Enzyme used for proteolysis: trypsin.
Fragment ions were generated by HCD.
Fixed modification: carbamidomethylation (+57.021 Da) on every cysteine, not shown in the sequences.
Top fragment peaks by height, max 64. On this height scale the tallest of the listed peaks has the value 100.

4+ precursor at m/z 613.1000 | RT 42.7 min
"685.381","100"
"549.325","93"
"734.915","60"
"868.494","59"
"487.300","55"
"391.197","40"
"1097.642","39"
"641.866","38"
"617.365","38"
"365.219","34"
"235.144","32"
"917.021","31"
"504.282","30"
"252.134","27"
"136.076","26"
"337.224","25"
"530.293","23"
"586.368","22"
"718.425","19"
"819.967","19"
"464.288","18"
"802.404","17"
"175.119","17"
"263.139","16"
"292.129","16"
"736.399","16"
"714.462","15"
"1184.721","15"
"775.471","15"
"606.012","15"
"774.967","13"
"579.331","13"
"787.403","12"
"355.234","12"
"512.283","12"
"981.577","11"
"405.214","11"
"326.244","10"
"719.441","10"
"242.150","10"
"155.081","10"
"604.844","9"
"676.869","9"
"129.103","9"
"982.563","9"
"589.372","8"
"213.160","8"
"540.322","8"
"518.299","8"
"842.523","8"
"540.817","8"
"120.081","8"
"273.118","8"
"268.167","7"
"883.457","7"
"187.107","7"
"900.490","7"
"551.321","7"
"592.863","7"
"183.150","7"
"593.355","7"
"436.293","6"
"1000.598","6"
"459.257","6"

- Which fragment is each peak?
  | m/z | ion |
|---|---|
| 175.119 | y1 +R |
| 487.300 | y4 +PSK |
| 586.368 | y5 +V |
| 714.462 | y6 +K |
| 842.523 | y7 +Q |
| 1000.598 | y9 +GT |
| 1097.642 | y10 +P |
| 549.325 | y10++ |
| 641.866 | y12++ +GQ |
| 685.381 | y13++ +S |
| 734.915 | y14++ +V |
| 819.967 | y16++ +GI |
| 579.331 | y17+++ +P |
| 917.021 | y18++ +P |
| 263.139 | b2 +VY |
| 391.197 | b3 +Q |
| 504.282 | b4 +L |
| 617.365 | b5 +L |
| 868.494 | b8 +PPG |
| 981.577 | b9 +I |
| 540.322 | y10-H2O++ |
| 540.817 | y10-NH3++ |
| 604.844 | y11-NH3++ |
| 676.869 | y13-NH3++ |
| 235.144 | a2 |
| 589.372 | a5 |
| 155.081 | internal-PG |
| 187.107 | internal-VS |
| 213.160 | internal-IV |
| 242.150 | internal-QL |
| 252.134 | internal-PPG |
| 268.167 | internal-PGI |
| 273.118 | internal-SGQ |
| 292.129 | internal-YQ |
| 355.234 | internal-QLL |
| 365.219 | internal-LPPG |
| 405.214 | internal-YQL |
| 464.288 | internal-PPGIV |
| 512.283 | internal-PGTQK |
| 518.299 | internal-YQLL |
| 551.321 | internal-PPGIVS |
| 136.076 | imm. Y |

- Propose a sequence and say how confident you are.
  VYQLLPPGIVSGQPGTQKVPSKR
Estimated confidence: 90%

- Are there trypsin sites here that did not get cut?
  2, after K18 and K22.